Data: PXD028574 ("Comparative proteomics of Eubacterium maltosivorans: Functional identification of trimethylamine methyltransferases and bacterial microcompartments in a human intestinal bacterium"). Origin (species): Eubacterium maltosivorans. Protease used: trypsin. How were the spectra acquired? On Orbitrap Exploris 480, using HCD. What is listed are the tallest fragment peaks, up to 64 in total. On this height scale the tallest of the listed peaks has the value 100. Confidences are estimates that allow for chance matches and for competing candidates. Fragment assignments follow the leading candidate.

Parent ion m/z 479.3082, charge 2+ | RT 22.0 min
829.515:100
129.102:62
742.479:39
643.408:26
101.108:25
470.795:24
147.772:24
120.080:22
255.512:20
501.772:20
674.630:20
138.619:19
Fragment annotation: 643.41 y5 | 742.48 y6 +V | 829.52 y7 +S | 101.11 a1 | 470.80 parent-NH3 2+
Best hit: KSVIELLR - 90%
Mods: none
Elemental formula: C43H80N12O12
Monoisotopic mass: 956.6019 Da
Precursor mass error: -0.0 ppm
Share of listed intensity explained: 54%
Taxon: Eubacterium maltosivorans
Observed mass: 956.602 Da
Stretches of unproven order: I4-R8